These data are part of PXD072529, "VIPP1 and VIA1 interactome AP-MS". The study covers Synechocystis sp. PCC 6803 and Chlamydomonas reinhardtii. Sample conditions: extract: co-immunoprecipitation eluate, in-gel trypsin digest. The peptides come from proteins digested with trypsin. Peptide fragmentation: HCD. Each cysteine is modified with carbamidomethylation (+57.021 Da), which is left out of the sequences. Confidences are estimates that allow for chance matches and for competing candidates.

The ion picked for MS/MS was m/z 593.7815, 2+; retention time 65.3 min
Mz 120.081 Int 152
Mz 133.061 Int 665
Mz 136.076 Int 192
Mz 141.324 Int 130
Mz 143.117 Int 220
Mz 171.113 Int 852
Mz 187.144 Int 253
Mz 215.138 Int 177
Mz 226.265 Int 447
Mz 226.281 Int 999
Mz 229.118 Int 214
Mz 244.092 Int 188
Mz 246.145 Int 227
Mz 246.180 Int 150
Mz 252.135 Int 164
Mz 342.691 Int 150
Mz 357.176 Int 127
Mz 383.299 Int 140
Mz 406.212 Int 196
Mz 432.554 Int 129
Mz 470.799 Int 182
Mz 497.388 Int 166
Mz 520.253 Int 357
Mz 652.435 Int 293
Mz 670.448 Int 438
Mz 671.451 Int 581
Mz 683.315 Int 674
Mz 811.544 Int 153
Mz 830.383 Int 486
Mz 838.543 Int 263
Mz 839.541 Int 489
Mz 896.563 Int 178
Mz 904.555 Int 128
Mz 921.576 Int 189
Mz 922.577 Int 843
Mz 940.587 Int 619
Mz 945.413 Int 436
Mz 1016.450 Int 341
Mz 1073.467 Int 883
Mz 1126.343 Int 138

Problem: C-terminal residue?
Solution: Lysine, written K.

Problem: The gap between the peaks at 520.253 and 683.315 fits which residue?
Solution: They sit 163.062 apart, and that matches tyrosine (Y) (residue mass 163.063).

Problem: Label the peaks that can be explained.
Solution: F immonium at 120.081, Y immonium at 136.076, a2 at 143.117, b2 at 171.113, internal GAD at 244.092, y2 at 246.180, b4 at 357.176, y3 at 406.212, y4 at 520.253, y5 at 683.315, y6 at 830.383, y7 at 945.413, y8 at 1016.450, y9 at 1073.467

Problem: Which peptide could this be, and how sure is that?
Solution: LGADFYNCVK - very high, 99%